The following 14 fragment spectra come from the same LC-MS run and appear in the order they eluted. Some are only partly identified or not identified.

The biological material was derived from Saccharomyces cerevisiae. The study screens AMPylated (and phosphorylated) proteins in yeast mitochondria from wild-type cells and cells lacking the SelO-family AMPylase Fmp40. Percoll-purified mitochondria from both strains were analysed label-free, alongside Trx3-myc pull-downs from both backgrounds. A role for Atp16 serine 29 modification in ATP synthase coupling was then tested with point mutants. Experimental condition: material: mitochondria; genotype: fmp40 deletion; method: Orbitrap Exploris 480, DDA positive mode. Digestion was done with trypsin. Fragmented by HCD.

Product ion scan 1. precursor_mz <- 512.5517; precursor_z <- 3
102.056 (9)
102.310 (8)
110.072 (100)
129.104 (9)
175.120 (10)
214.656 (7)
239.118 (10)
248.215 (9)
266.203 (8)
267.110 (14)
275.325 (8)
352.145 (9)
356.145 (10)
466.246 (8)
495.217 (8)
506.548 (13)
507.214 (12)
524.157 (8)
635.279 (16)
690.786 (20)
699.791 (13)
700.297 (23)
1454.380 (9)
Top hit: HEQGAGHMAEGYAR with a sodium ion in place of a proton (+21.982 Da) (unlocalised)
Est. probability: 40%
Observed mass: 1534.633 Da
Matched peaks: Imm-E 102.06 | Imm-H 110.07 | y1 175.12 | a2 239.12 | b2 267.11 | y4 466.25 | precursor-H2O^3 506.55 | y9^2 507.21 | y12^2 635.28 | y13-H2O^2 690.79 | y13^2 699.79 | b7-NH3 700.30

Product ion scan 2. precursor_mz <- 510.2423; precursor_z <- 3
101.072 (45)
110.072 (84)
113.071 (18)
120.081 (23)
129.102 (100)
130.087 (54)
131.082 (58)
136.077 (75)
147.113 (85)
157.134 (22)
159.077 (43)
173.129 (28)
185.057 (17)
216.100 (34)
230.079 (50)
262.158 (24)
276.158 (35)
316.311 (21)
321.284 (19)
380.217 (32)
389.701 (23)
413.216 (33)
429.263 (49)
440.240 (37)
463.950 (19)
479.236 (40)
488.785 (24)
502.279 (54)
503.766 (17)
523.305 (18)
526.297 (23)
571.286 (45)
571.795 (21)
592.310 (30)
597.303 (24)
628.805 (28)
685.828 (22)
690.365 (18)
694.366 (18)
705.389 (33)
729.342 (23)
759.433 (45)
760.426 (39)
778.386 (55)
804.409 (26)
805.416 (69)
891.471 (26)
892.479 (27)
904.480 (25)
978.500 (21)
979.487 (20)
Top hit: ASNN[Deamidated]YSLHDIHEK
Est. probability: 85%
Not ruled out: ASN[Deamidated]NYSLHDIHEK, 10%
Mods: deamidation on N4 | Cleavages seen: 11 of 12 | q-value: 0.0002 | Observed mass: 1527.705 Da
Matched peaks (first sequence): Imm-H 110.07 | y1-H2O 129.10 | y1-NH3 130.09 | a2 131.08 | Imm-Y 136.08 | y1 147.11 | b2 159.08 | internal-NN[Deamidated] 230.08 | y2 276.16 | y6^2 389.70 | y3 413.22 | y4 526.30 | y9^2 571.29 | y10^2 628.81 | y11^2 685.83 | y12^2 729.34 | y6 778.39 | y7 891.47 | y7+i 892.48 | y8 978.50

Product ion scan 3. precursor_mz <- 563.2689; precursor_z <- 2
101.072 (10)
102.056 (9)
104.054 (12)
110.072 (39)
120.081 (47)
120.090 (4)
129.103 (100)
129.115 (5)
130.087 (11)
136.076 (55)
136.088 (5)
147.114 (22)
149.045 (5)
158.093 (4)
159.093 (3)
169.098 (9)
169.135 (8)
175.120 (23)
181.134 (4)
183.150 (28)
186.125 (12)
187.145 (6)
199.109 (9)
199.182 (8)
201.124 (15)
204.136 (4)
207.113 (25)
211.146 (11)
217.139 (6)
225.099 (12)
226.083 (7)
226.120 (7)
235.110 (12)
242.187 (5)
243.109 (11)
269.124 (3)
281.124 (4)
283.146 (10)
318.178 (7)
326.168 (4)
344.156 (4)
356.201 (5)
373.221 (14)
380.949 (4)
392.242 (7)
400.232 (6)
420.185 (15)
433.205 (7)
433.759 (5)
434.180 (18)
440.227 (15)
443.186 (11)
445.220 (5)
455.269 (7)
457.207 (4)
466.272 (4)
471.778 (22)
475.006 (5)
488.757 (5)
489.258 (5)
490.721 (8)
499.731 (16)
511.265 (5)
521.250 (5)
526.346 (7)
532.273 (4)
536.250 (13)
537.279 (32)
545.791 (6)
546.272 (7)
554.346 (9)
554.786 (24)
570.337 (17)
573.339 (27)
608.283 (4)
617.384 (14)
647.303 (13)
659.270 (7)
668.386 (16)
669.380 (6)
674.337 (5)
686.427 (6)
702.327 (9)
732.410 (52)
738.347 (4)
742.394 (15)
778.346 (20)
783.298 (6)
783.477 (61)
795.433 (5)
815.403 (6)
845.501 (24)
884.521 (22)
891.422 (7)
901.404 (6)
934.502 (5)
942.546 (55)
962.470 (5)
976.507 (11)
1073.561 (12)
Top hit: YAIMDVN[Deamidated]GNK
Est. probability: 95%
Mods: deamidation on N7 | Cleavages seen: 8 of 9 | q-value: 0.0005 | Observed mass: 1124.523 Da
Matched peaks: Imm-M 104.05 | y1-H2O 129.10 | y1-NH3 130.09 | Imm-Y 136.08 | y1 147.11 | a2 207.11 | b2 235.11 | y3 318.18 | y4 433.21 | y5 532.27 | y6 647.30 | y7 778.35 | y8 891.42 | y9 962.47

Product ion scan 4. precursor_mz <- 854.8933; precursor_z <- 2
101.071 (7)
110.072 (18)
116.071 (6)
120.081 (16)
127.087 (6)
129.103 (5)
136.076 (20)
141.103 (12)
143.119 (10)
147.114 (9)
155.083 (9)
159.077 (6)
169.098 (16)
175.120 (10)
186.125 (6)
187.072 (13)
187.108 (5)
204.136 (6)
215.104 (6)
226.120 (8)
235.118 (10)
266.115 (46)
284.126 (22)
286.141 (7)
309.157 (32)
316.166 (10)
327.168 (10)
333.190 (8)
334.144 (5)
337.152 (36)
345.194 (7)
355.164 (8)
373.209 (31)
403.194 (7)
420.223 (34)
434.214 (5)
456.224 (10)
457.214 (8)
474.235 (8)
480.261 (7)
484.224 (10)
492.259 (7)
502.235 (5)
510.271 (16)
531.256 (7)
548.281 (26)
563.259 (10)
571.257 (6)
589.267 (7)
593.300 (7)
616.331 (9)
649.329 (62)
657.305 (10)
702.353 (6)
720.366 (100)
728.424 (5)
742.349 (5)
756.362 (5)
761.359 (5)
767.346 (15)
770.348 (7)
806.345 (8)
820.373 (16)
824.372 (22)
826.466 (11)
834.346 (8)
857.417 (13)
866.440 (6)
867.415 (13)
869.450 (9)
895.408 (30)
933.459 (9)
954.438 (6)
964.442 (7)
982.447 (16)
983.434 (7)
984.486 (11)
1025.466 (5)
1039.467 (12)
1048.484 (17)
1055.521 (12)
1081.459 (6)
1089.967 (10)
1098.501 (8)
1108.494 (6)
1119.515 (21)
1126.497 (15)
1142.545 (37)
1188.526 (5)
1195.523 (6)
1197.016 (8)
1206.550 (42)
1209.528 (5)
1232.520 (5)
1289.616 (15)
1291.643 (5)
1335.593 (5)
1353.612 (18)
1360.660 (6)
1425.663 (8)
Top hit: EGPAFSADLYM[Oxidation]HPEK at M+1
Est. probability: 99%
Mods: oxidation on M11 | Cleavages seen: 12 of 14 | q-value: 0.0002 | Observed mass: 1707.772 Da (M+1 peak)
Matched peaks: Imm-H 110.07 | Imm-F 120.08 | y1-H2O 129.10 | Imm-Y 136.08 | y1 147.11 | a2 159.08 | b2 187.07 | internal-GPA 226.12 | b3-H2O 266.12 | b3 284.13 | internal-PAF 316.17 | a4 327.17 | b4-H2O 337.15 | b4 355.16 | y3 373.21 | a5 474.24 | b5-H2O 484.22 | y4-H2O 492.26 | b5 502.24 | y4 510.27 | b6-H2O 571.26 | b6 589.27 | y5 657.31 | y13^2 761.36 | y6 820.37 | y7 933.46 | y8-CH4SO 984.49 | y8 1048.48 | y9-CH4SO 1055.52 | y9 1119.52 | y10 1206.55 | b12 1335.59 | y11 1353.61 | y12-CH4SO 1360.66

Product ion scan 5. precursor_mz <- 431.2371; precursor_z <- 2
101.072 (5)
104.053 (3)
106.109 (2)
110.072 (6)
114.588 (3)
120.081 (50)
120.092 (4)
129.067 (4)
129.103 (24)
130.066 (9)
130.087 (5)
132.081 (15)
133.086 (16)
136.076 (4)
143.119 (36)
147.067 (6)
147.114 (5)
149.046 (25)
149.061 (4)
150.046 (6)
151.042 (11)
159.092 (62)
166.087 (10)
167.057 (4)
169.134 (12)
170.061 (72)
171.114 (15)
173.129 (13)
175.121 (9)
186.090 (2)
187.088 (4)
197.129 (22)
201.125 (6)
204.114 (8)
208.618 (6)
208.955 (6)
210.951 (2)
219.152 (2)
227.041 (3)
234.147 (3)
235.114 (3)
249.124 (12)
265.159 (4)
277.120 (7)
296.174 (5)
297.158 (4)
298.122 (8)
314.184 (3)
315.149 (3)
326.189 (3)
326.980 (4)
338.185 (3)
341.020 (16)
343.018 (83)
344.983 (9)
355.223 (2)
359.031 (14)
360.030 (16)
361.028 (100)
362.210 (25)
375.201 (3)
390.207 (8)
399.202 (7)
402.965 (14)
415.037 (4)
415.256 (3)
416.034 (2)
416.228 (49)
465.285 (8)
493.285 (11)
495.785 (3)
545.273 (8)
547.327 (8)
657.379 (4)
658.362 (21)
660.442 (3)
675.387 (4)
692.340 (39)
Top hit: WQGKPVF
Est. probability: 70%
Observed mass: 860.460 Da
Matched peaks: Imm-Q 101.07 | Imm-F 120.08 | Imm-W 159.09 | y1 166.09 | y2 265.16 | b2-NH3 298.12 | b2 315.15 | y3 362.21 | y5 547.33 | y6-NH3 658.36 | y6 675.39

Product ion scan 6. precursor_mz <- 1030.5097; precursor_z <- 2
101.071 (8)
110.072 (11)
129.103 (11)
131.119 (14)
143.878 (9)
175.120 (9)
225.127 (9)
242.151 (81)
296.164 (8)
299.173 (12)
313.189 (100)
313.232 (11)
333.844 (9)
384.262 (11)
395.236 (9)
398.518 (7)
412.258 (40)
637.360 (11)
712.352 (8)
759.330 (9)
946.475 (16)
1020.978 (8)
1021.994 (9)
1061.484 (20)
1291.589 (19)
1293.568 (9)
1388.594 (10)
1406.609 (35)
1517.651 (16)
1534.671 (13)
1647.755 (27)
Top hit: LQAVIQDTEN[Deamidated]GHDEFTLK at M+1
Est. probability: 80%
Observed mass: 2059.005 Da (M+1 peak)
Matched peaks: Imm-Q 101.07 | Imm-H 110.07 | y1-H2O 129.10 | b2-NH3 225.13 | b2 242.15 | b3-NH3 296.16 | internal-QAV 299.17 | b3 313.19 | a4 384.26 | b4-NH3 395.24 | b4 412.26 | y5 637.36 | y13-NH3^2 759.33 | y8 946.48 | y9 1061.48 | y11 1291.59 | y12-H2O 1388.59 | y12 1406.61 | y13-NH3 1517.65 | y13 1534.67 | y14 1647.76

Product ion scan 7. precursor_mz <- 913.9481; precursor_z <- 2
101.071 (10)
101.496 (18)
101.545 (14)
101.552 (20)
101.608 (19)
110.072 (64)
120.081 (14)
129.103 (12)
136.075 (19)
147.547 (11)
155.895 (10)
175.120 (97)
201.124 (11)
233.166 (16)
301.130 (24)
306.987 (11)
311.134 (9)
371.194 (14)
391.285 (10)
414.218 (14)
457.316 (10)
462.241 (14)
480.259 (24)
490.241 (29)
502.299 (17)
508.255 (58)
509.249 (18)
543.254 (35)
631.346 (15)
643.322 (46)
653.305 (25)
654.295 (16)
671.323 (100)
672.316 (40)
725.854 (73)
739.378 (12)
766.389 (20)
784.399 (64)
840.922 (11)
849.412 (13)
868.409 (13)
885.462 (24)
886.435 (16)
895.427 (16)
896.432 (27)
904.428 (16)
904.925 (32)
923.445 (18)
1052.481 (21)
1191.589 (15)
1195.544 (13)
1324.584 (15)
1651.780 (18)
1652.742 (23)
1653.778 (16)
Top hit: FLDNQREYEELVDR at M+1
Est. probability: 85%
Mods: none | Cleavages seen: 6 of 13 | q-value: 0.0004 | Observed mass: 1825.882 Da (M+1 peak)
Matched peaks: Imm-Q 101.07 | Imm-F 120.08 | Imm-Y 136.08 | y1 175.12 | a2 233.17 | y4 502.30 | y5 631.35 | y11^2 725.85 | precursor-H2O^2 904.43 | precursor-NH3^2 904.93 | y7 923.45 | y8 1052.48 | b9 1195.54 | b10 1324.58 | b13 1651.78

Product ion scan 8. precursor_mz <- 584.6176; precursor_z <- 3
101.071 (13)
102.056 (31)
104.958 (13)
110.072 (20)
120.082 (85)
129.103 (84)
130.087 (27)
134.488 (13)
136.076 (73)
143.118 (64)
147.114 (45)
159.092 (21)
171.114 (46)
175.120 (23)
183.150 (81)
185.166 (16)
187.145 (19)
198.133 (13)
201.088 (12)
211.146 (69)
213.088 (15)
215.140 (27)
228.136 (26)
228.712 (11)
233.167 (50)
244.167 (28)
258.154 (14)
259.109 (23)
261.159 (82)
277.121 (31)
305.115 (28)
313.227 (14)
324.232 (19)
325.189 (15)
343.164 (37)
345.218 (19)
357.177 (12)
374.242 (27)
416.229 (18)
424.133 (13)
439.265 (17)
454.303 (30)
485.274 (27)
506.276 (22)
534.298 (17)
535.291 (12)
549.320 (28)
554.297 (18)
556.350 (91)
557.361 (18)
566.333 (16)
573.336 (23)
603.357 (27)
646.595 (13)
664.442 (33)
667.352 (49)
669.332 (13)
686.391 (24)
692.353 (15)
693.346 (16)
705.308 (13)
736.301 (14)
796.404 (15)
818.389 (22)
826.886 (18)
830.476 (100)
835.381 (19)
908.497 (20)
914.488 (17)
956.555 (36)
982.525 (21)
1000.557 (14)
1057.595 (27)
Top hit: VAEDGELVVLAEEDNK, carrying a sodium ion in place of a proton (+21.982 Da) at an undetermined site
Est. probability: 90%
Observed mass: 1750.831 Da
Matched peaks: Imm-E 102.06 | y1-H2O 129.10 | y1-NH3 130.09 | a2 143.12 | y1 147.11 | b2 171.11 | y2 261.16 | y12^2 669.33 | y6 705.31 | b7 736.30 | y7 818.39 | y15^2 826.89 | b8 835.38

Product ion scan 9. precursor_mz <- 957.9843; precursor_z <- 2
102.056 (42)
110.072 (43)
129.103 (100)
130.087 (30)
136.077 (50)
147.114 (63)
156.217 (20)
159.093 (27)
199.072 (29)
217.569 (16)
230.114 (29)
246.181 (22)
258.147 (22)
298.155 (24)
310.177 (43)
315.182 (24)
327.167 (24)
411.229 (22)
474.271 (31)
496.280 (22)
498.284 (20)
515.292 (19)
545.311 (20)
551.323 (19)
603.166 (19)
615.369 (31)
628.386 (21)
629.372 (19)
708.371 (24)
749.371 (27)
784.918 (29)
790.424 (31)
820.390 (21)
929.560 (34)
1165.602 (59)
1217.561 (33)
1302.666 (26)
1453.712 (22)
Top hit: KWFSEAPFNVYAAQQK at M+1
Est. probability: 90%
Mods: none | Cleavages seen: 7 of 15 | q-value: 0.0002 | Observed mass: 1913.954 Da (M+1 peak)
Matched peaks: Imm-E 102.06 | y1-H2O 129.10 | y1-NH3 130.09 | Imm-Y 136.08 | y1 147.11 | Imm-W 159.09 | y2-NH3 258.15 | b2-NH3 298.16 | b2 315.18 | y4 474.27 | y5 545.31 | y6 708.37 | b6 749.37 | y7-NH3 790.42 | b14^2 820.39 | y10 1165.60

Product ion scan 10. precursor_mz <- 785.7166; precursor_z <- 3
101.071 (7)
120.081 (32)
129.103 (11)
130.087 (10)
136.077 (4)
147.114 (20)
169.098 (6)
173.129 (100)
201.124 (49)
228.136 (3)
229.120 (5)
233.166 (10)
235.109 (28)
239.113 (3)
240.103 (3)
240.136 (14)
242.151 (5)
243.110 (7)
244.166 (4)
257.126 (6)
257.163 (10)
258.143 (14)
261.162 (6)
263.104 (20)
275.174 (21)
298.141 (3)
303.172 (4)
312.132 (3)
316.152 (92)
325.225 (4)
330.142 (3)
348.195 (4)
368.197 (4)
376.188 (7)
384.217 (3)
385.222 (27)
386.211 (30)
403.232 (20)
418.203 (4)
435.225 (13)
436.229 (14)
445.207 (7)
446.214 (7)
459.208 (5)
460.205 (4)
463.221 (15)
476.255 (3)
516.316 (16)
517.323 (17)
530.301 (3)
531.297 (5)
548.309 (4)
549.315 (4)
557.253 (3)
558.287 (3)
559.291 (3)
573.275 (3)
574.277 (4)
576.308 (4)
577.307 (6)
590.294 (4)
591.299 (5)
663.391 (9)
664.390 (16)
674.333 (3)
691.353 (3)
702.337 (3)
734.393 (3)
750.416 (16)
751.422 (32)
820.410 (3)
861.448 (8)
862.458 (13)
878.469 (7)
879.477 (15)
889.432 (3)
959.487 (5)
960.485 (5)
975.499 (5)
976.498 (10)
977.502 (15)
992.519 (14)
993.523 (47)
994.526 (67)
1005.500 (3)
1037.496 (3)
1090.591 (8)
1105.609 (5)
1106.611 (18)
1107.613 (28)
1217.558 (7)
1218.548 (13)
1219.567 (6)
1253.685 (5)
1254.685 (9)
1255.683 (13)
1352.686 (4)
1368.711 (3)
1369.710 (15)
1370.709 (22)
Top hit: unidentified
Observed mass: 2354.128 Da

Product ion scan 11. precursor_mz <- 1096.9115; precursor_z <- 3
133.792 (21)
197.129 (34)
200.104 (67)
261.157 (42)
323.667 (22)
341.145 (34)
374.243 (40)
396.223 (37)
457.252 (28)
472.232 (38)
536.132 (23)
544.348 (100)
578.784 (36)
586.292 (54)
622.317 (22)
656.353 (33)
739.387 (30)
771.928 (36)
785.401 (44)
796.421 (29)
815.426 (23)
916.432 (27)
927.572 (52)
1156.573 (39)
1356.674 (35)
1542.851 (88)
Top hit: no confident match
Observed mass: 3287.713 Da

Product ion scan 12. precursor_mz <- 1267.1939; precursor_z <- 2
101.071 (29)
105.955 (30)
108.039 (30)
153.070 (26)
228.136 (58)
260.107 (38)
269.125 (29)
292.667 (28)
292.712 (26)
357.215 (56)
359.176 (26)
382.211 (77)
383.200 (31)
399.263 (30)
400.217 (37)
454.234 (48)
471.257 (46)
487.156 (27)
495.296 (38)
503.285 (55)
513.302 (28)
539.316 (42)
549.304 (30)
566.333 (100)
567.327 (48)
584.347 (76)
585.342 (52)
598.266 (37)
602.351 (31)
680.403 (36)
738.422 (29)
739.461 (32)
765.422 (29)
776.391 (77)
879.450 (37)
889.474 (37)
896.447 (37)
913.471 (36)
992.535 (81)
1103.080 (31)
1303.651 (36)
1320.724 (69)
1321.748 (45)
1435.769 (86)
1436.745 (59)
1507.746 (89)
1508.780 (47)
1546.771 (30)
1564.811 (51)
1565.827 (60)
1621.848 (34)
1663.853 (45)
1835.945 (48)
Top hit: LNATLAITAVEN[Deamidated]GATVLNYVEVQK at M+1
Est. probability: 90%
Mods: deamidation on N12 | Cleavages seen: 14 of 23 | Observed mass: 2532.373 Da (M+1 peak)
Matched peaks: Imm-Q 101.07 | b2 228.14 | y3-NH3 357.22 | b4-H2O 382.21 | b4-NH3 383.20 | internal-TLAI 399.26 | b4 400.22 | b5-H2O 495.30 | y4 503.29 | b5 513.30 | b6-H2O 566.33 | b6 584.35 | y5 602.35 | b7-NH3 680.40 | y6 765.42 | y7 879.45 | y8 992.54 | y12 1320.72 | y13 1435.77 | y14-H2O 1546.77 | y14 1564.81 | y14+i 1565.83 | y15 1663.85 | y17 1835.95

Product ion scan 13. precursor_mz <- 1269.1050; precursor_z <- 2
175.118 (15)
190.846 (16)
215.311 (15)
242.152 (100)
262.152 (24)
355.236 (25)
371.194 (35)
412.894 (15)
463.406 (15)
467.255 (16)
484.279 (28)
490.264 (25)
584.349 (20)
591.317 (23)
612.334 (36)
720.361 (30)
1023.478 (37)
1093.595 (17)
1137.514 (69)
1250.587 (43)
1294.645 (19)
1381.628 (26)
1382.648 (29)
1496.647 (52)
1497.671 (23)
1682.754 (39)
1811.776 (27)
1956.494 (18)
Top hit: LQIEQLEWDMLNSTDETEVSR at M+1
Est. probability: 99%
Mods: none | Cleavages seen: 16 of 20 | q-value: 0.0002 | Observed mass: 2536.195 Da (M+1 peak)
Matched peaks: y1 175.12 | b2 242.15 | y2 262.15 | b3 355.24 | internal-QIE 371.19 | b4-NH3 467.26 | b4 484.28 | y4 490.26 | y5 591.32 | b5 612.33 | y6 720.36 | y9 1023.48 | y10 1137.51 | y11 1250.59 | y12 1381.63 | b11-NH3 1382.65 | y13 1496.65 | y14 1682.75 | y15 1811.78

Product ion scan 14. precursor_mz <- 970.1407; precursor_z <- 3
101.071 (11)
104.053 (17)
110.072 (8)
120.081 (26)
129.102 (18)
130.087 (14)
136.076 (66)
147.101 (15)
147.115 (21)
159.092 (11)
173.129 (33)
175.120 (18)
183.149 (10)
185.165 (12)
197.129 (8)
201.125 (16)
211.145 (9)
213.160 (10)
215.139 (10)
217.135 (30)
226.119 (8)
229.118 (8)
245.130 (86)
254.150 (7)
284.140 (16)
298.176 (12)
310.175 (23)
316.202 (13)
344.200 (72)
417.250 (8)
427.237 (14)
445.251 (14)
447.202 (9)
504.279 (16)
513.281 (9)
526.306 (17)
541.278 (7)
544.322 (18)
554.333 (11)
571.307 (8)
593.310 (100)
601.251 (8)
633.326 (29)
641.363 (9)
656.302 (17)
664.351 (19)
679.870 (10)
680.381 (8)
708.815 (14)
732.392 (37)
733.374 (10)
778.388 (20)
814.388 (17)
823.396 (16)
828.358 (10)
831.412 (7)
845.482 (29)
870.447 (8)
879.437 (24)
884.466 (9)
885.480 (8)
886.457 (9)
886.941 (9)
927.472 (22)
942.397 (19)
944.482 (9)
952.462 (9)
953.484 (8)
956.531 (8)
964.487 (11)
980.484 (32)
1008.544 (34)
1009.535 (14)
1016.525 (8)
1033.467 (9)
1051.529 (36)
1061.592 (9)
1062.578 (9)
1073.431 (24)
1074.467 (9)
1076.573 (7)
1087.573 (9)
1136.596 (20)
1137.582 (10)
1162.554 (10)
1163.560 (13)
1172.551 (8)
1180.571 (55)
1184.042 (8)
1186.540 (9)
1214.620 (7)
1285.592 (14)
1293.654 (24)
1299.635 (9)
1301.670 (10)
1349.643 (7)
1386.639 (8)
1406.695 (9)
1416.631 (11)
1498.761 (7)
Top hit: VLPVMGSM[Oxidation]IANDYDSYQYLVESIER
Est. probability: 20%
Not ruled out: VLPVM[Oxidation]GSMIANDYDSYQYLVESIER, 20%
Observed mass: 2907.400 Da
Matched peaks (first sequence): Imm-Q 101.07 | Imm-M 104.05 | Imm-Y 136.08 | y1 175.12 | a2 185.17 | b2 213.16 | y3 417.25 | y4 504.28 | y5 633.33 | y6 732.39 | b8 831.41 | y7 845.48 | b9 944.48 | y8 1008.54 | y9 1136.60 | y10 1299.64